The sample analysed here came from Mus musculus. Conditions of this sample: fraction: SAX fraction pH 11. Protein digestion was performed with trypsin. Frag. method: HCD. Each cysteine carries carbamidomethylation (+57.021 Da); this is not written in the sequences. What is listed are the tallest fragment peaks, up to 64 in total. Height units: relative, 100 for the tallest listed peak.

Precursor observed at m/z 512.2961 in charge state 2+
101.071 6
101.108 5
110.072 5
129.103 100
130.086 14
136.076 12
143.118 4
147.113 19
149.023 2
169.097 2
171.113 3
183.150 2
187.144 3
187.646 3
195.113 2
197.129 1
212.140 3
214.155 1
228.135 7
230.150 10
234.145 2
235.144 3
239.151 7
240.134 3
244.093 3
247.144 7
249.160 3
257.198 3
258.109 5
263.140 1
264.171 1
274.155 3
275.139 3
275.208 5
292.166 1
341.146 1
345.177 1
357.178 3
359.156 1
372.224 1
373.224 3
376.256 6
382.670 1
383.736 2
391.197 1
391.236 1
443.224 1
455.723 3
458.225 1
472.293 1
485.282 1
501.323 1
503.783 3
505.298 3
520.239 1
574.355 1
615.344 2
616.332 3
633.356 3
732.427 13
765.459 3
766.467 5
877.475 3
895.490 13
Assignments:
147.113 → y1 +K
275.208 → y2 +K
376.256 → y3 +T
505.298 → y4 +E
633.356 → y5 +Q
732.427 → y6 +V
895.490 → y7 +Y
292.166 → b2 +KY
391.236 → b3 +V
877.475 → b7
129.103 → y1-H2O
130.086 → y1-NH3
257.198 → y2-H2O
615.344 → y5-H2O
616.332 → y5-NH3
274.155 → b2-H2O
275.139 → b2-NH3
373.224 → b3-H2O
101.108 → a1
264.171 → a2
503.783 → precursor-NH3²⁺
341.146 → QET-H2O internal
357.178 → VQE internal
359.156 → QET internal
391.197 → YVQ internal
458.225 → VQET internal
520.239 → YVQE internal
101.071 → immonium Q
136.076 → immonium Y
Best candidate: KYVQETKK
Certainty: near certain
PTMs: none; Molecular formula: C46H78N12O14; Error: +1.6 ppm; Bonds covered: 7 of 7; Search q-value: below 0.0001; Organism: Mus musculus